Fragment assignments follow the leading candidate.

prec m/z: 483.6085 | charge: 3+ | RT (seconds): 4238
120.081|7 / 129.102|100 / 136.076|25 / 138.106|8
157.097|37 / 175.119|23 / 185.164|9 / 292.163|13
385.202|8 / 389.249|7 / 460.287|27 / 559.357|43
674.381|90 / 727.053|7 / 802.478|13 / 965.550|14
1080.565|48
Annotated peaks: 175.119 -> y1; 389.249 -> y3; 460.287 -> y4; 559.357 -> y5; 674.381 -> y6; 802.478 -> y7; 965.550 -> y8; 1080.565 -> y9; 157.097 -> b2; 129.102 -> a2; 292.163 -> int. YK; 136.076 -> immonium Y
Potential peptides:
1. VGVIDYKDVATLR, 99%
Theoretical neutral mass: 1447.8035 Da
Error: +0.1 ppm
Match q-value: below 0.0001
Neutral mass: 1447.804 Da
Order not shown by the fragments: V1-G2, V3-I4, T11-L12

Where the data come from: Organism(s): Microbacterium sp. The sample: strain: Viu2A. The protease here was trypsin. Instrument = Q Exactive HF.